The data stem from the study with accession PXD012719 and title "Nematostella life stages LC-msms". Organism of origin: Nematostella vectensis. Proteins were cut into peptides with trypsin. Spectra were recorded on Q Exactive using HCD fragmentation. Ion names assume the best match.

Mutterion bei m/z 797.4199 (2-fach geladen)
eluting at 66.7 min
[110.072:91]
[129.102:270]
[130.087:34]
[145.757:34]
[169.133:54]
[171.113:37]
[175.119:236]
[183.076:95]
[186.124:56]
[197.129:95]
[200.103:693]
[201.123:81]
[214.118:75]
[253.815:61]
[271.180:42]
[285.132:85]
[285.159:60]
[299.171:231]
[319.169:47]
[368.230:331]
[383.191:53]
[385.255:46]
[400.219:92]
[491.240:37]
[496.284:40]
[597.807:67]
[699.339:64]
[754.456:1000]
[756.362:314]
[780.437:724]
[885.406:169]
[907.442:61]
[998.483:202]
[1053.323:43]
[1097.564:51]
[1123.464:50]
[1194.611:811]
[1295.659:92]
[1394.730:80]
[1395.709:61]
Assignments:
175.119	y1
319.169	y3
699.339	y7
756.362	y8
885.406	y9
998.483	y10
1097.564	y11
1194.611	y12
597.807	y12^2
1295.659	y13
1394.730	y14
200.103	b2
299.171	b3
400.219	b4
491.240	y10-NH3^2
183.076	b2-NH3
383.191	b4-NH3
271.180	a3
169.133	int PV-CO
197.129	int PV
201.123	int VT
Candidate sequences:
  AQVTPVLEGPGPEGSR, probability 90%
Elemental formula: C68H112N20O24; Precursor mass error: +5.9 ppm; Matched intensity: 53%; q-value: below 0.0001; Observed mass: 1592.825 Da; Stretches of unproven order: A1-Q2, P10-E13, G14-S15